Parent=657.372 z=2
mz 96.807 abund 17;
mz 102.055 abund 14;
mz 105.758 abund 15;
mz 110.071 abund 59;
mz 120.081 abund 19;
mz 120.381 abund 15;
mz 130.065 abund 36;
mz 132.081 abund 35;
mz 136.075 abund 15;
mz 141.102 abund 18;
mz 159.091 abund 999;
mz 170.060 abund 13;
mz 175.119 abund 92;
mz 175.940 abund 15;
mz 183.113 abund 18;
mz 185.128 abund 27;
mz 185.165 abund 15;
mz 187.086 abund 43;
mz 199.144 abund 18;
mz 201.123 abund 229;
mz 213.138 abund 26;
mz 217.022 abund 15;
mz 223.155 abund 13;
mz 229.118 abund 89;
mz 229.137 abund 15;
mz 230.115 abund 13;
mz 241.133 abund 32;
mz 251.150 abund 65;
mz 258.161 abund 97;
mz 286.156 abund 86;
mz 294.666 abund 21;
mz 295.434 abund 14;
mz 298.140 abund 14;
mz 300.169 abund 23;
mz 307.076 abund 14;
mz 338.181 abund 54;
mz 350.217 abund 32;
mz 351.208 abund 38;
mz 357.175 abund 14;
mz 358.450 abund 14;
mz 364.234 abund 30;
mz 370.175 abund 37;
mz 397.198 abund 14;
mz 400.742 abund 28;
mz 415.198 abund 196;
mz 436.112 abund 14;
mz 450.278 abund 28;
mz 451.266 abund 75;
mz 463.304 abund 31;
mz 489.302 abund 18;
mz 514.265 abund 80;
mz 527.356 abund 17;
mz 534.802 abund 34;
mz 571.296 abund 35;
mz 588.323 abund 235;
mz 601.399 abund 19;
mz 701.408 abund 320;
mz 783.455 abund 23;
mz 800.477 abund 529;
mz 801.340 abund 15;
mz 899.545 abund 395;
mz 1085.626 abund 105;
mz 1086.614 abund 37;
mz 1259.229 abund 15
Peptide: DLWVVIHLYR
Confidence in the match: 99%
Mods: none
Monoisotopic mass: 1312.7292 Da
Intensity explained: 86%
Bonds covered: 8 of 9
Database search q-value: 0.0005
Protein match: Phosducin-like protein 2 (Pdcl2, Q78Y63)
Position in protein: 110-119
Protein's organism: Mus musculus
Observed mass: 1312.729 Da
Residues the ladder does not order: D1-L2
Ion assignments: 159.09 [immonium W], 800.48 [y6], 899.55 [y7], 701.41 [y5], 588.32 [y4], 201.12 [a2], 415.20 [b3], 1085.63 [y8], 258.16 [internal WV-CO], 175.12 [y1], 229.12 [b2], 286.16 [internal WV], 514.27 [b4], 451.27 [y3], 251.15 [internal IH], 110.07 [immonium H], 338.18 [y2], 351.21 [y5++], 571.30 [y4-NH3], 534.80 [y8-NH3++], 350.22 [internal VIH], 463.30 [internal VIHL], 364.23 [internal IHL], 450.28 [y7++], 400.74 [y6++], 300.17 [internal LW], 783.46 [y6-NH3], 199.14 [internal VV], 136.08 [immonium Y], 223.16 [internal IH-CO]

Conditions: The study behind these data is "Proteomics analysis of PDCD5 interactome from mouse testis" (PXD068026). Source species: Mus musculus. Experimental condition: material: testis; genotype: wild type; extract: PDCD5 immunoprecipitate. Cleaved with trypsin. These spectra were measured on Q Exactive Plus. The software merged each recognised isotope cluster into one peak at charge 1.